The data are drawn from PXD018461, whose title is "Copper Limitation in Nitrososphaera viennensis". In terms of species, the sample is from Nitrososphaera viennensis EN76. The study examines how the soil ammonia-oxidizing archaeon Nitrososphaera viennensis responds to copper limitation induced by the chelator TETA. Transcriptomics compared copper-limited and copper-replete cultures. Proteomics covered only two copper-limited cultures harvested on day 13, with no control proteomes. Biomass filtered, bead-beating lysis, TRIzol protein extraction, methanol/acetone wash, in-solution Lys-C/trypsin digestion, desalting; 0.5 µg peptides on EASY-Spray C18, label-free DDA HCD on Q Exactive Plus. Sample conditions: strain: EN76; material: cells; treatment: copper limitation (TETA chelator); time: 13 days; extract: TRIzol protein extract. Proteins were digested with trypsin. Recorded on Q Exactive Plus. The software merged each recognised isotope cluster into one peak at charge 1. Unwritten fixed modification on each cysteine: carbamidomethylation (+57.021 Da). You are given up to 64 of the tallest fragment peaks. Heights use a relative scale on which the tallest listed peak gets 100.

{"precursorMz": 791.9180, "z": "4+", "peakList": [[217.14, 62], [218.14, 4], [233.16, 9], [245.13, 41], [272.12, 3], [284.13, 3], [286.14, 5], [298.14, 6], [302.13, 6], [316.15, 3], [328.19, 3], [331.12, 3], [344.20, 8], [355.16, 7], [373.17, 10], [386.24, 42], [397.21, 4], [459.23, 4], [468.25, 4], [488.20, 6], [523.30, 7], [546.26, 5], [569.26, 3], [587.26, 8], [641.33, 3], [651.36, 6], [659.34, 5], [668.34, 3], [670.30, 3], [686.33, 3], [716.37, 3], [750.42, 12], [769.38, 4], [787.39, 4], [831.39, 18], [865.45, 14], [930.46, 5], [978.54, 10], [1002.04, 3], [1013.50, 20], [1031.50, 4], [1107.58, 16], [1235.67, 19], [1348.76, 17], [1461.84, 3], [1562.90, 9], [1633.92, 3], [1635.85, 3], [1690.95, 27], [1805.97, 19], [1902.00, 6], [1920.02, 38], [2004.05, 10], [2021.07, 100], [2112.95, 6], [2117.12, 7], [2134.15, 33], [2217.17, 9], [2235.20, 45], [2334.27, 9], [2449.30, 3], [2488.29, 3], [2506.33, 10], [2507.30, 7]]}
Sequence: MLVDSLGDVTITNDGATILKEIDVQHPAAK
Assignment confidence: 0.99
Modified residues: none
Calculated mass: 3163.6435 Da
Mass error: -0.2 ppm
Explained intensity: 90%
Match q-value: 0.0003
Assignments: y4 = 386.24; y5 = 523.30; y6 = 651.36; y7 = 750.42; y8 = 865.45; y9 = 978.54; y10 = 1107.58; y11 = 1235.67; y12 = 1348.76; y13 = 1461.84; y14 = 1562.90; y15 = 1633.92; y16 = 1690.95; y17 = 1805.97; y18 = 1920.02; y19 = 2021.07; y20 = 2134.15; y21 = 2235.20; y22 = 2334.27; y23 = 2449.30; y24 = 2506.33; b2 = 245.13; b3 = 344.20; b4 = 459.23; b5 = 546.26; b6 = 659.34; b7 = 716.37; b8 = 831.39; b9 = 930.46; b10 = 1031.50; y18-H2O = 1902.00; y19-NH3 = 2004.05; y19-H2O++ = 1002.04; y20-NH3 = 2117.12; y21-H2O = 2217.17; y24-H2O = 2488.29; b6-H2O = 641.33; b10-H2O = 1013.50; a2 = 217.14; internal GDV = 272.12; internal VDS-H2O = 284.13; internal LGD = 286.14; internal DSL-H2O = 298.14; internal VDS = 302.13; internal DSL = 316.15; internal LVD = 328.19; internal TND = 331.12; internal DSLG = 373.17